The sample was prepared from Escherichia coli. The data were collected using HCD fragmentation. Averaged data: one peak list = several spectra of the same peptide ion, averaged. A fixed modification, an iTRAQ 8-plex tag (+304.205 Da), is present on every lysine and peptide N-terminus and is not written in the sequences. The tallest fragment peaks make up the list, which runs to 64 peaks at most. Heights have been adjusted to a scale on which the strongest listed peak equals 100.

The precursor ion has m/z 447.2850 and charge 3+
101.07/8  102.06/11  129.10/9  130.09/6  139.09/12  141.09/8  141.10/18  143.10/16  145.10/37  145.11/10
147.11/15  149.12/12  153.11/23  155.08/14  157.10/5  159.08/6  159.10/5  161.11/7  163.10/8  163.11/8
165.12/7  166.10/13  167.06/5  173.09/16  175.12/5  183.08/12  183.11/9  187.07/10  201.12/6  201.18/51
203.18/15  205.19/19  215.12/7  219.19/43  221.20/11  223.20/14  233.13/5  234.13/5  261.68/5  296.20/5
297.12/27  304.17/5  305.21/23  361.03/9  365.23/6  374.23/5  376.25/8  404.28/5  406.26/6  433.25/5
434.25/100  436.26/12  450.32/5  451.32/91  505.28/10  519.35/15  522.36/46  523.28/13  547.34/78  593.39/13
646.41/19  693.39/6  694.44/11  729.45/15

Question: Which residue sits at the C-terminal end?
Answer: It is lysine (K).

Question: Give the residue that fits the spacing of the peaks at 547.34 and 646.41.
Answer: The peaks are 99.07 apart, matching valine (V) with residue mass 99.07.

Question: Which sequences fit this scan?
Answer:
  ELVTAAK (very high)

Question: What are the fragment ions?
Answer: {"y1": 451.32, "y2": 522.36, "y2++": 261.68, "y3": 593.39, "y4": 694.44, "b1": 434.25, "b2": 547.34, "b3": 646.41, "b4-H2O": 729.45, "a1": 406.26, "a2": 519.35, "Imm-E": 102.06, "tag ion": 305.21}

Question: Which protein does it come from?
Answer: Probable transcriptional regulatory protein YebC (yebC, P0A8A0), residues 31 to 37.

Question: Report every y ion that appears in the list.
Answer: y1, y2, y3 and y4.

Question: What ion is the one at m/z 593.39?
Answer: Identity of m/z 593.39: y3 - the last 3 residues (AAK), charge 1+.

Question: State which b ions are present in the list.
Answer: b1, b2 and b3.